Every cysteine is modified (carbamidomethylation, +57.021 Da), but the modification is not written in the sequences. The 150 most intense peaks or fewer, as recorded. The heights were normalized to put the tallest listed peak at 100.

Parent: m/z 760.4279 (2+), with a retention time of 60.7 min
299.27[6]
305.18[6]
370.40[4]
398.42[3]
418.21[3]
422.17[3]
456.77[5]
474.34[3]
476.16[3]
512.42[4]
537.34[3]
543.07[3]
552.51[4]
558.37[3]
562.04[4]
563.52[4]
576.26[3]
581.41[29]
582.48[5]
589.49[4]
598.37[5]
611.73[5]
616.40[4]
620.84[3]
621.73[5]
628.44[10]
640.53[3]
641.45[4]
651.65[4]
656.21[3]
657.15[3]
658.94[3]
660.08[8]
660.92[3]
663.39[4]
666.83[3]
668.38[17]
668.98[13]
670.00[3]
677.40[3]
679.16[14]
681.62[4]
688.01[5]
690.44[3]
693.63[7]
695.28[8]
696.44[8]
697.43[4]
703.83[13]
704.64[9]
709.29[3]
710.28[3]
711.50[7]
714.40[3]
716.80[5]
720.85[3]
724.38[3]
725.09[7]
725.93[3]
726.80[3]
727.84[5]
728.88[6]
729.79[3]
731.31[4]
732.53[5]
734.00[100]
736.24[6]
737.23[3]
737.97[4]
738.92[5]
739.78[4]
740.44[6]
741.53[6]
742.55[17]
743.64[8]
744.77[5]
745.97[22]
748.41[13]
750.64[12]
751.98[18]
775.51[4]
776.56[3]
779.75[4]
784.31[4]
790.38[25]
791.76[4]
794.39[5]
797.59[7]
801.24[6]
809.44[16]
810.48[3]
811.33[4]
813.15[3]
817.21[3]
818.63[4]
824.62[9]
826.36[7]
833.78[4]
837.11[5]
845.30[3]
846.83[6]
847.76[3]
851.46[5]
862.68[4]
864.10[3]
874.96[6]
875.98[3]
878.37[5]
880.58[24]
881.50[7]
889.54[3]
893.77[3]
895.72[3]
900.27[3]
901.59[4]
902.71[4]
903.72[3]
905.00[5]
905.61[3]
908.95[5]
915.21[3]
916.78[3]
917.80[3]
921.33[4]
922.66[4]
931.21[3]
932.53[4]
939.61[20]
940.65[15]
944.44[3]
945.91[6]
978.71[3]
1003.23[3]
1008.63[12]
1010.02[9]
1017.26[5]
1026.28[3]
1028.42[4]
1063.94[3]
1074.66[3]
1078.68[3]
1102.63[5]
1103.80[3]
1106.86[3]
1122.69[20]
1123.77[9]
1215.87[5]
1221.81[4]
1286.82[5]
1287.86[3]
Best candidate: IANVNKALDYIASK (high, 99%)
Mods: none; Monoisotopic mass: 1518.8406 Da; Error: +0.4 ppm; Matched intensity: 27%; Organism: Mus musculus; Measured neutral mass: 1518.841 Da
Peak annotations: 581.41 y5, 880.58 y8, 1122.69 y10, 939.61 b9, 668.38 y12^2, 809.44 y7, 940.65 b9 M+1, 703.83 y13^2, 1008.63 y9, 1123.77 y10 M+1, 824.62 b8, 696.44 y6, 881.50 y8 M+1, 711.50 b7, 305.18 y3, 299.27 b3, 1286.82 b12, 582.48 y5 M+1, 1102.63 b10, 697.43 y6 M+1, 1221.81 y11, 512.42 b5, 640.53 b6, 1103.80 b10 M+1, 810.48 y7 M+1, 1287.86 b12 M+1

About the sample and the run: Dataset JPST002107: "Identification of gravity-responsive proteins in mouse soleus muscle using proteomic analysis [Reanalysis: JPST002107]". The sample analysed here came from Mus musculus. The sample: strain: C57BL/6J; material: soleus muscle; treatment: hypergravity. Enzyme: trypsin. These spectra were measured on LTQ Orbitrap Elite. Fragment m/z values are accurate only to about 0.5.